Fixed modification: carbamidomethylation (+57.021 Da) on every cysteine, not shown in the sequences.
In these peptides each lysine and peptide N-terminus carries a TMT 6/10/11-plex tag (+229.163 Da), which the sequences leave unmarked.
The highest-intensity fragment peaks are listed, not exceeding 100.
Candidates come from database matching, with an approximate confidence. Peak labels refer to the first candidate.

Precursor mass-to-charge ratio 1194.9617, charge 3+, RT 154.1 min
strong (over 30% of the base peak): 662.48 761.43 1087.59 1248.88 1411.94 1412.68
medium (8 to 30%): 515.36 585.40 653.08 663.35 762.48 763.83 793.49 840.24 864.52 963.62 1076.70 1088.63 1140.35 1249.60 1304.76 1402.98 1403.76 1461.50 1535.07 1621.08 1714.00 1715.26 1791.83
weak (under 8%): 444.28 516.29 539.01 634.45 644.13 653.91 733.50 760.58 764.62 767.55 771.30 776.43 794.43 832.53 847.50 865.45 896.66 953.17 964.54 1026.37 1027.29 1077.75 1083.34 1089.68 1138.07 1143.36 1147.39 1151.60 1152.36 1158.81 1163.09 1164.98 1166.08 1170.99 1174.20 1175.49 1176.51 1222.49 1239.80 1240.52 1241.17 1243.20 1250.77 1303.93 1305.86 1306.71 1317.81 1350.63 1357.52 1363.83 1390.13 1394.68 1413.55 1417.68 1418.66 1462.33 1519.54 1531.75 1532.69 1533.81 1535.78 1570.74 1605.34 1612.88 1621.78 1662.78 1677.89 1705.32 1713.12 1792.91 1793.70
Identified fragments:
b2 444.28
b3 515.36
b3 iso1 516.29
a4 634.45
y10^2 or b10^2 653.08
b4 662.48
b4 iso1 663.35
a5 733.50
b5 761.43
b5 iso1 762.48
y5-NH3 776.43
y5 793.49
y5 iso1 794.43
y6-NH3 847.50
y6 864.52
y6 iso1 865.45
y15^2 953.17
y7 963.62
y7 iso1 964.54
y8 1076.70
y8 iso1 1077.75
b8 1087.59
b8 iso1 1088.63
y18^2 or b18^2 1140.35
y20^2 1248.88
y10 1304.76
y10 iso1 1305.86
y23^2 1411.94
b11 1417.68
b11 iso1 1418.66
y24^2 1461.50
b12 1531.75
b12 iso1 1532.69
y12 1533.81
y25^2 1535.07
y27^2 1621.08
y14 or b14 1791.83
Putative peptide: ITAFVPNDGCLNFIEENDEVLVAGFGRK
Conf.: secure, 99%
Competing matches: nothing close
Modifications: only the fixed ones
Calculated monoisotopic mass: 3581.8594 Da
Error: +1.1 ppm
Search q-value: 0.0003
Source protein: Small ribosomal subunit protein uS12 (RPS23, P62266)
Protein positions: 81-108
Species: Homo sapiens
Neutral mass: 3581.863 Da
Residues whose order the peaks leave open: P6-D8, G9-L11, I14-E16, N17-D18, E19-V20, G24-K28

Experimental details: Source species: Homo sapiens. Conditions of this sample: fraction: 18. Cleaved with trypsin. Instrument: Orbitrap Fusion Lumos; fragmentation: CID. MS2 resolution: low (0.5 m/z tolerance).